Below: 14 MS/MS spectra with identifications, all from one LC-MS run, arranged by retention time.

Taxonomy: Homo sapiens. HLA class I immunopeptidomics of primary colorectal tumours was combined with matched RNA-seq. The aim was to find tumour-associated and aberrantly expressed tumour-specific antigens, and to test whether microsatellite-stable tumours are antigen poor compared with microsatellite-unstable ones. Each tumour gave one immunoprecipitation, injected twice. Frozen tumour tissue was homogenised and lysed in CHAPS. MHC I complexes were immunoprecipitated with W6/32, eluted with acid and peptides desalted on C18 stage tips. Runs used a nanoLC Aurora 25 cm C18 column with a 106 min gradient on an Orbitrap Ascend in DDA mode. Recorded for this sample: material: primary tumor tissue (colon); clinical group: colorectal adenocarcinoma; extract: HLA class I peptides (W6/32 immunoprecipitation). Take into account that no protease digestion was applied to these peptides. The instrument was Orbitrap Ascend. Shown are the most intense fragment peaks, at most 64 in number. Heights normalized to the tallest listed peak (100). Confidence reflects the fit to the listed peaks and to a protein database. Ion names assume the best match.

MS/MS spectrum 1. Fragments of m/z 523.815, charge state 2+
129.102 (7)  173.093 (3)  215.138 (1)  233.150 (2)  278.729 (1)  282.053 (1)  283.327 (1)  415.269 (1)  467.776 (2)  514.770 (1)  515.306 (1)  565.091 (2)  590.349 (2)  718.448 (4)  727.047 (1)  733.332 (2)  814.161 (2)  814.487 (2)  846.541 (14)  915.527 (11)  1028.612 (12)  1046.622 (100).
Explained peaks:
  173.093 a2
  215.138 y2-H2O
  233.150 y2
  515.306 parent-NH3^2
  590.349 y5
  718.448 y6
  814.487 b7
  846.541 y7
  915.527 b8
  1046.622 parent
Call: AEKKTKQTL (99%)
Matched intensity: 81%
Backbone bonds with an ion: 5 of 8
Protein match: Ribosome quality control complex subunit NEMF (NEMF, O60524)
Measured neutral mass: 1045.615 Da
Order not shown by the fragments: A1-E2, T5-Q7

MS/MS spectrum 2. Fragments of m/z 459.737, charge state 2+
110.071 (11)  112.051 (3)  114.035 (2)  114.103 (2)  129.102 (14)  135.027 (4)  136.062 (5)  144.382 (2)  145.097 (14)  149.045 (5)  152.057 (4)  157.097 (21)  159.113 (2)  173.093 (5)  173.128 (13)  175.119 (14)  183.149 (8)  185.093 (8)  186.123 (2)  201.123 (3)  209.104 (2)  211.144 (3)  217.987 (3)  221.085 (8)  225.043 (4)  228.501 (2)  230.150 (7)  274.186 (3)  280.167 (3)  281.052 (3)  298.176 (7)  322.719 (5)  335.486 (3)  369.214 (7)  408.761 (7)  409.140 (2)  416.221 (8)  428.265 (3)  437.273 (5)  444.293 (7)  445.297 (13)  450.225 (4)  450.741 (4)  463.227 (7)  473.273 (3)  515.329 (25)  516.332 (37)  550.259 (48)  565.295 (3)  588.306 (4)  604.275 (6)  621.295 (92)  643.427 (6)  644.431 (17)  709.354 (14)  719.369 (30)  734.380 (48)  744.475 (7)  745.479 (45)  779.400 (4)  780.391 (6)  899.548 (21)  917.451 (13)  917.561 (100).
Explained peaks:
  157.097 a2
  175.119 y1
  185.093 b2
  280.167 b3-H2O
  298.176 b3
  369.214 b4
  416.221 y8^2
  463.227 y4
  550.259 y5
  604.275 y6-NH3
  621.295 y6
  734.380 y7
Call: SPIASSSNR (99%)
Matched intensity: 34%
Backbone bonds with an ion: 6 of 8
Protein match: Protein FAM161B (FAM161B, Q96MY7)
Measured neutral mass: 917.459 Da
Order not shown by the fragments: S6-N8

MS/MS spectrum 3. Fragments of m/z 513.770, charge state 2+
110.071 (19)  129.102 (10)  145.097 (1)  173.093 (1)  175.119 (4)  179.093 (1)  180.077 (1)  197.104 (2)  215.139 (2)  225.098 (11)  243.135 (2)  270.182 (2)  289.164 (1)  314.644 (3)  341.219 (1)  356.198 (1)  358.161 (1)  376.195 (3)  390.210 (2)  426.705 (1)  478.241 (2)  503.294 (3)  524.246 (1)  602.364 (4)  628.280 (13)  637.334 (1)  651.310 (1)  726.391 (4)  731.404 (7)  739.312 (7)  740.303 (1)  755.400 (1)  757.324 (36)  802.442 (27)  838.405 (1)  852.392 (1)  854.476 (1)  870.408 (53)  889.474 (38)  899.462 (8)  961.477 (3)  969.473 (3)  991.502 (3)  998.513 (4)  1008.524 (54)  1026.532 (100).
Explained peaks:
  110.071 imm(H)
  175.119 y1
  197.104 a2
  225.098 b2
  341.219 VIQ internal
  390.210 y3
  503.294 y4
  524.246 b5
  602.364 y5
  637.334 b6
  731.404 y6
  802.442 y7
  889.474 y8
  1026.532 parent
Call: HSAEVIQSR (99%)
Matched intensity: 49%
Backbone bonds with an ion: 7 of 8
Protein match: Histone acetyltransferase KAT8 (KAT8, Q9H7Z6)
Measured neutral mass: 1025.525 Da
Order not shown by the fragments: Q7-S8
Probably co-isolated: GVIEDHSNR, charge 2, m/z 513.75; its peaks: b3 270.182, y2 289.164, y3 376.195, y5 628.280, b6 651.310, y6 757.324, y7 870.408, y8 969.473

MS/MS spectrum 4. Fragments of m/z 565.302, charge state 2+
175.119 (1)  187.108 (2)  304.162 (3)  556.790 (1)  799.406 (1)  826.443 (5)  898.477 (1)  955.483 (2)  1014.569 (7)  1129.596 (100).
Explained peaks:
  175.119 y1
  187.108 a2
  304.162 y2
  556.790 parent-NH3^2
  799.406 y6-NH3
  826.443 b7
  898.477 y7-NH3
  955.483 b8
  1014.569 y8
  1129.596 parent
Call: DVVVRQEER (90%)
Matched intensity: 100%
Backbone bonds with an ion: 3 of 8
Protein match: Mucin-2 (MUC2, Q02817)
Measured neutral mass: 1128.589 Da
Order not shown by the fragments: V2-E7

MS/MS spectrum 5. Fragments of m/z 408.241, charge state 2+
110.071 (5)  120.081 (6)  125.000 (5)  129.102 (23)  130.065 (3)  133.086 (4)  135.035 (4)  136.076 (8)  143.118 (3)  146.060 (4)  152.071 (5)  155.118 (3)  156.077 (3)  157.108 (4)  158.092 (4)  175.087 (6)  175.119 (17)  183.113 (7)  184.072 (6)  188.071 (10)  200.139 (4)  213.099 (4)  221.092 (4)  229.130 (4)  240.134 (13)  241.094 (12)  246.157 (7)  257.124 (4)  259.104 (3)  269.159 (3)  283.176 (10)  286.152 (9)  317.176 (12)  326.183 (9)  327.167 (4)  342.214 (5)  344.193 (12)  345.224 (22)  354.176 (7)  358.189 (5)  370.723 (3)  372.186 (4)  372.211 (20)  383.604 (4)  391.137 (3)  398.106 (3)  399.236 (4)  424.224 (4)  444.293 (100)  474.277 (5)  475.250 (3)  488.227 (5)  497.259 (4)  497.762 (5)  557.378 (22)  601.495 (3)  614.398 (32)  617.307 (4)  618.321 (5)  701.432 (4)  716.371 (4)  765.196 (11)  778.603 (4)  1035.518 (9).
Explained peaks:
  157.108 y1-H2O
  158.092 y1-NH3
  175.119 y1
  184.072 b3-H2O
  229.130 y2-NH3
  241.094 b4-H2O
  246.157 y2
  259.104 b4
  342.214 y7-H2O^2
  344.193 a5
  345.224 y3
  354.176 b5-H2O
  370.723 y8-H2O^2
  372.186 b5
  399.236 parent-H2O^2
  444.293 y4
  557.378 y5
  614.398 y6
  701.432 y7
Call: GGSGIVVAR (99%)
Matched intensity: 50%
Backbone bonds with an ion: 7 of 8
Protein match: SH3 domain-containing YSC84-like protein 1 (SH3YL1, Q96HL8)
Measured neutral mass: 814.467 Da
Order not shown by the fragments: none

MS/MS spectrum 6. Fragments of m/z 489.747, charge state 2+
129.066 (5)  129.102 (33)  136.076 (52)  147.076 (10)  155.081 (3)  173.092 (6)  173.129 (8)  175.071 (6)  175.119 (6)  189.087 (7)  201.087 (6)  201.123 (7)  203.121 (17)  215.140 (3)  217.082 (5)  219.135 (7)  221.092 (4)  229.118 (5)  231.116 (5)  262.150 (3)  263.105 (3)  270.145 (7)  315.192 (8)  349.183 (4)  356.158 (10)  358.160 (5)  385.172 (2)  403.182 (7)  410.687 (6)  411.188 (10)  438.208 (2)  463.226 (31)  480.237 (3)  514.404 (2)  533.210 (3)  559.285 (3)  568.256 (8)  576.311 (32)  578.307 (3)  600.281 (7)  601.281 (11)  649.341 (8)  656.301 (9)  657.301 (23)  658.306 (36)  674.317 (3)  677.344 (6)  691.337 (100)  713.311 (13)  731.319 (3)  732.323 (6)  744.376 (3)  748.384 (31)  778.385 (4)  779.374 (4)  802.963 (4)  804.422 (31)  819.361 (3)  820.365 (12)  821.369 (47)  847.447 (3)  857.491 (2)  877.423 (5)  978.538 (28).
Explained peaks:
  147.076 a2
  175.071 b2
  175.119 y1
  262.150 y2
  270.145 b3-H2O
  349.183 y3
  385.172 b4-H2O
  403.182 b4
  463.226 y4
  559.285 y5-NH3
  576.311 y5
  674.317 y6-NH3
  691.337 y6
  804.422 y7
Call: SSIDINSSR (99%)
Matched intensity: 33%
Backbone bonds with an ion: 7 of 8
Protein match: N-terminal Xaa-Pro-Lys N-methyltransferase 1 (NTMT1, Q9BV86)
Measured neutral mass: 977.479 Da
Order not shown by the fragments: none

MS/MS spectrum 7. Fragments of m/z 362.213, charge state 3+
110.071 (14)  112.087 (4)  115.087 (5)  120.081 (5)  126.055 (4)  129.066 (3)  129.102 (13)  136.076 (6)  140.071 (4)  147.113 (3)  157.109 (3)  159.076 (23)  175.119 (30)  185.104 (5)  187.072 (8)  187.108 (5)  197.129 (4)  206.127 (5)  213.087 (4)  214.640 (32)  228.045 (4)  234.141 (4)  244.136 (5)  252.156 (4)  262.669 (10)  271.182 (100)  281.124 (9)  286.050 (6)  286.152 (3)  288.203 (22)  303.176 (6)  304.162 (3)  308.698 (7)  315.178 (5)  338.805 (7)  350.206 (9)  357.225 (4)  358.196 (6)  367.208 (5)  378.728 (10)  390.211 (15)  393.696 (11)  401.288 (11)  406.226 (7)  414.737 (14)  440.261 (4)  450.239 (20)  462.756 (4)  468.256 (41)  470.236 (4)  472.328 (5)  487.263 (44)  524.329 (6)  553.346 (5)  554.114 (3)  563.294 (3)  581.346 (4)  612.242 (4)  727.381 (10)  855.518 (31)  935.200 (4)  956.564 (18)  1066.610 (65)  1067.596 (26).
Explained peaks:
  112.087 imm(R-NH3)
  157.109 y1-H2O
  175.119 y1
  213.087 b2-NH3
  234.141 b4-H2O^2
  244.136 y4^2
  286.152 y2-NH3
  303.176 y2
  357.225 TVR internal
  378.728 y6^2
  390.211 y3
  468.256 b4-NH3
  470.236 y4-NH3
  487.263 y4
  581.346 b5-NH3
  855.518 y7
  956.564 y8
Call: QTVRIPSQR (99%)
Matched intensity: 30%
Backbone bonds with an ion: 7 of 8
Protein match: Nuclear pore complex protein Nup205 (NUP205, Q92621)
Measured neutral mass: 1083.617 Da
Order not shown by the fragments: R4-I5

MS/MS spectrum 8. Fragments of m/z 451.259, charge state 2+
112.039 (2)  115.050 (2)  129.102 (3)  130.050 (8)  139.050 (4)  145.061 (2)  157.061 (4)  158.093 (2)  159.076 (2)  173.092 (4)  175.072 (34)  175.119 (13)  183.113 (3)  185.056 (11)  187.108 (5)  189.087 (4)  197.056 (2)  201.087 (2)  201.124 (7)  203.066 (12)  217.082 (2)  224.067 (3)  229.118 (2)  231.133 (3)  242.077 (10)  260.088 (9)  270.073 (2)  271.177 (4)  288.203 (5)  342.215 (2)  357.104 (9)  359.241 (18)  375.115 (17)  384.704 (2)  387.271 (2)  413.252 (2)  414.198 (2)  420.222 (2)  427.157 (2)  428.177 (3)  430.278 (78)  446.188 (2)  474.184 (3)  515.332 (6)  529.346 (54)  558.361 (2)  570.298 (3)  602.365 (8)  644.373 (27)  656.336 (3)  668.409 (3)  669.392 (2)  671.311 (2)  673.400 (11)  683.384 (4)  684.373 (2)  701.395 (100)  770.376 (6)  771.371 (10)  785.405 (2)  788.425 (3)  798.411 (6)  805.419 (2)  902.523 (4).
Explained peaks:
  158.093 y1-NH3
  175.119 y1
  201.124 a2
  229.118 b2
  271.177 y2-NH3
  288.203 y2
  387.271 y3
  515.332 y5
  602.365 y6
  673.400 y7
Call: EVASGAVLR (90%)
Matched intensity: 10%
Backbone bonds with an ion: 6 of 8
Protein match: Transducin beta-like protein 3 (TBL3, Q12788)
Measured neutral mass: 900.503 Da
Order not shown by the fragments: E1-V2, G5-A6
Probably co-isolated: DSGDVAALR, charge 2, m/z 452.23; its peaks: b2 203.066, b3 260.088, y3 359.241, b4 375.115, y4 430.278, b5 474.184, y5 529.346, y6 644.373, y7 701.395, y8 788.425

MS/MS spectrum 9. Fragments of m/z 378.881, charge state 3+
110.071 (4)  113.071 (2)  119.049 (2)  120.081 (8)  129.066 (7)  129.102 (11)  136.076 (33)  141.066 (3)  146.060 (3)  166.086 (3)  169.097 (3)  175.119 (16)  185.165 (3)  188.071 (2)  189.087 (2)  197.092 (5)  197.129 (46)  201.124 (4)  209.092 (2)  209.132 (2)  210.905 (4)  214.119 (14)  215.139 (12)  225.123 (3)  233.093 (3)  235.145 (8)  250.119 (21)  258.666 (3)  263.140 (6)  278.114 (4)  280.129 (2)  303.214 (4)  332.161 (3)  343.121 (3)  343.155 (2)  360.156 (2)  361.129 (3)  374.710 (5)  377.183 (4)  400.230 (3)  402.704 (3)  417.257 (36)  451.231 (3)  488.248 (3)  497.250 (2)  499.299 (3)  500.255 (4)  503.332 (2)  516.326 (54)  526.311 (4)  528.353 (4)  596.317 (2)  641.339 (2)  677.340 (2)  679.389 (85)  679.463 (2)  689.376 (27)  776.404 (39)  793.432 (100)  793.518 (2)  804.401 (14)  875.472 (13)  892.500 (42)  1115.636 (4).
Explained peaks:
  136.076 imm(Y)
  175.119 y1
  209.132 y3^2
  214.119 VN internal
  215.139 a2
  225.123 b2-H2O
  235.145 YV-CO internal
  250.119 NY-CO internal
  258.666 y4^2
  263.140 YV internal
  278.114 NY internal
  303.214 y2
  377.183 VNY internal
  400.230 y3-NH3
  417.257 y3
  499.299 y4-NH3
  516.326 y4
  679.389 y5
  776.404 y6-NH3
  793.432 y6
  875.472 y7-NH3
  892.500 y7
Call: ELVNYVNKR (99%)
Matched intensity: 70%
Backbone bonds with an ion: 7 of 8
Protein match: Cathepsin B (CTSB, P07858)
Measured neutral mass: 1133.621 Da
Order not shown by the fragments: E1-L2

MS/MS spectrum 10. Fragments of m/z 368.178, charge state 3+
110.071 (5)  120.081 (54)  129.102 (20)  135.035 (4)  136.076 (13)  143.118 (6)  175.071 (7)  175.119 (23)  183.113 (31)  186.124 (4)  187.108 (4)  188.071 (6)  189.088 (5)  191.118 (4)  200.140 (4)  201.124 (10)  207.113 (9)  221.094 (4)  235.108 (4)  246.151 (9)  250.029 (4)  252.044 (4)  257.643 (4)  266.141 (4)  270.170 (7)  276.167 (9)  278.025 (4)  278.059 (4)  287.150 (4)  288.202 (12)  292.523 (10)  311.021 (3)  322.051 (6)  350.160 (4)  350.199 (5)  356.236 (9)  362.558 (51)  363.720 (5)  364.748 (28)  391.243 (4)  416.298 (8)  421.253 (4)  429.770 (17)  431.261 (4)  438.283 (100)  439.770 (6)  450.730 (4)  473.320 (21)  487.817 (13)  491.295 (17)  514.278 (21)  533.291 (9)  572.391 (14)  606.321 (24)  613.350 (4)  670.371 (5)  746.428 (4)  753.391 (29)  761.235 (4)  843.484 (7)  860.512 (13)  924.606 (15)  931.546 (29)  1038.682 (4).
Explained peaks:
  120.081 imm(F)
  175.071 a2
  175.119 y1
  246.151 y4^2
  276.167 y2
  450.730 y7^2
  491.295 y4
  606.321 y5
  753.391 y6
Call: DSFFDSKTR (99%)
Matched intensity: 23%
Backbone bonds with an ion: 6 of 8
Protein match: Anoctamin-1 (ANO1, Q5XXA6)
Measured neutral mass: 1101.512 Da
Order not shown by the fragments: D1-S2, S6-K7

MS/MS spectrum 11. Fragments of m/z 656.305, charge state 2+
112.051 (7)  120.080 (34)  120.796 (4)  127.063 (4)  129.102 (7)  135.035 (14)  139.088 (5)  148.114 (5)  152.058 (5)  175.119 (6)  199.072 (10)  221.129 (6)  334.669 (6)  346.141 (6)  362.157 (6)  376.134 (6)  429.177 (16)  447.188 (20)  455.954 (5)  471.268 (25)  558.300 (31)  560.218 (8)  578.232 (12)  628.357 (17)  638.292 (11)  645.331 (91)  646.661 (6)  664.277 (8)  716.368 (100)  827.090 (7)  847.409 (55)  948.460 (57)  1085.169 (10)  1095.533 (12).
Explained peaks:
  120.080 imm(F)
  175.119 y1
  199.072 b2-H2O
  346.141 b3-H2O
  447.188 b4-H2O
  471.268 y4
  558.300 y5
  578.232 b5-H2O
  645.331 y6
  716.368 y7
  847.409 y8
  948.460 y9
  1095.533 y10
Call: ESFTMASSPAQR (99%)
Matched intensity: 74%
Backbone bonds with an ion: 8 of 11
Protein match: DNA replication licensing factor MCM2 (MCM2, P49736)
Measured neutral mass: 1310.595 Da
Order not shown by the fragments: E1-S2, P9-Q11

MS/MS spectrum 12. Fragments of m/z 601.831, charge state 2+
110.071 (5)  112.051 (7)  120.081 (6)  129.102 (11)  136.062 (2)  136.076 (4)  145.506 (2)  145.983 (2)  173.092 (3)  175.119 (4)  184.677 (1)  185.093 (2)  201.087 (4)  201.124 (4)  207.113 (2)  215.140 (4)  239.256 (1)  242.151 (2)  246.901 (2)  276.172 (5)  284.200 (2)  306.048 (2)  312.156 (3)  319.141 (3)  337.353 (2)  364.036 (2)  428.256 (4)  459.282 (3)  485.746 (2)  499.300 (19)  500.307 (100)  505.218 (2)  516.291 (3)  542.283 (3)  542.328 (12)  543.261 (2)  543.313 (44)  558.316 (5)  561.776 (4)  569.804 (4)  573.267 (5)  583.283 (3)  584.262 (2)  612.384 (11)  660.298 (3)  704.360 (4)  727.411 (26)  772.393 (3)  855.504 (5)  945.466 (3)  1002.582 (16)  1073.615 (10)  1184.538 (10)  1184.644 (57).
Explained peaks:
  120.081 imm(F)
  173.092 a2
  175.119 y1
  201.087 b2
  428.256 y7^2
  499.300 y4
  573.267 b5-H2O
  612.384 y5
  704.360 b6
  727.411 y6
  855.504 y7
  1002.582 y8
  1073.615 y9
Call: EAFKDIPVQR (99%)
Matched intensity: 26%
Backbone bonds with an ion: 7 of 9
Protein match: Tudor domain-containing protein 7 (TDRD7, Q8NHU6)
Measured neutral mass: 1201.647 Da
Order not shown by the fragments: P7-Q9

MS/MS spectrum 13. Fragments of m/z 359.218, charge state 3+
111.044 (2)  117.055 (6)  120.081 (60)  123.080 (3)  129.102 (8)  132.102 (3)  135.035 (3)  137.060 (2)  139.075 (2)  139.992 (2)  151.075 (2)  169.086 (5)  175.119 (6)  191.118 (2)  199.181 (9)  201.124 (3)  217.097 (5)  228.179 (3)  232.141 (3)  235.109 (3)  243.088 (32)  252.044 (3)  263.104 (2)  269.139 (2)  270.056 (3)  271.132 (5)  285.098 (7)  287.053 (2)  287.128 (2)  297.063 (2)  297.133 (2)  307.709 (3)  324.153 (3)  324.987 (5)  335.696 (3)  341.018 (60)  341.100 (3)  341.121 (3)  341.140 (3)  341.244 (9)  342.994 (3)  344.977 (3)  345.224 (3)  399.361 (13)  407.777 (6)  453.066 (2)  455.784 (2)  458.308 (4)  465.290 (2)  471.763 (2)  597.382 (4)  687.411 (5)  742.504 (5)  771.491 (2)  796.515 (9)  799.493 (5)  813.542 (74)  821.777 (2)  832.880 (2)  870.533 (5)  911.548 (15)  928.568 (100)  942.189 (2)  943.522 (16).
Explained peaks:
  120.081 imm(F)
  175.119 y1
  232.141 y2
  235.109 a2
  263.104 b2
  307.709 y5^2
  345.224 y3
  455.784 y8-H2O^2
  458.308 y4
  597.382 y5-NH3
  742.504 y6
  796.515 y7-NH3
  813.542 y7
  911.548 y8-NH3
  928.568 y8
Call: FDAKRLIGR (99%)
Matched intensity: 51%
Backbone bonds with an ion: 8 of 8
Measured neutral mass: 1074.632 Da
Order not shown by the fragments: none

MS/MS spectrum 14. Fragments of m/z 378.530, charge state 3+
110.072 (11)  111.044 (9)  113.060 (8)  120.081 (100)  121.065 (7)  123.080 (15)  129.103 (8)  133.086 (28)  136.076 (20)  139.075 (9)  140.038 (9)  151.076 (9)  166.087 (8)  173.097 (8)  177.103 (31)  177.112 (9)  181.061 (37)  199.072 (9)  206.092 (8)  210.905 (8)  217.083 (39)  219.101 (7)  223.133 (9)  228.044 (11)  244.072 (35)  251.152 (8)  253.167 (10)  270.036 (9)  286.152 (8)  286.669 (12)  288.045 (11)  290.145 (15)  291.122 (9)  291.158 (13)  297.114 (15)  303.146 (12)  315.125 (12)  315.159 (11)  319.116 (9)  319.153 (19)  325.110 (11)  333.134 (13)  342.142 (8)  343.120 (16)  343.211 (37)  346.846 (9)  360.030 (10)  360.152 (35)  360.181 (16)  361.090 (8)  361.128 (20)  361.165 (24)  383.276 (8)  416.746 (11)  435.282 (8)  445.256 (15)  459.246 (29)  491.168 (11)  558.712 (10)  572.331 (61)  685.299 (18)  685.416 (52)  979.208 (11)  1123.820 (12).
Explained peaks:
  110.072 imm(H)
  120.081 imm(F)
  166.087 y1
  217.083 a2
  286.669 y4^2
  303.146 y2
  343.211 y5^2
  383.276 IIR internal
  416.746 y6^2
  445.256 y7^2
  459.246 y3
  572.331 y4
  685.416 y5
Call: DEGFIIRHF (99%)
Matched intensity: 37%
Backbone bonds with an ion: 7 of 8
Protein match: Unconventional myosin-VI (MYO6, Q9UM54)
Measured neutral mass: 1132.568 Da
Order not shown by the fragments: D1-E2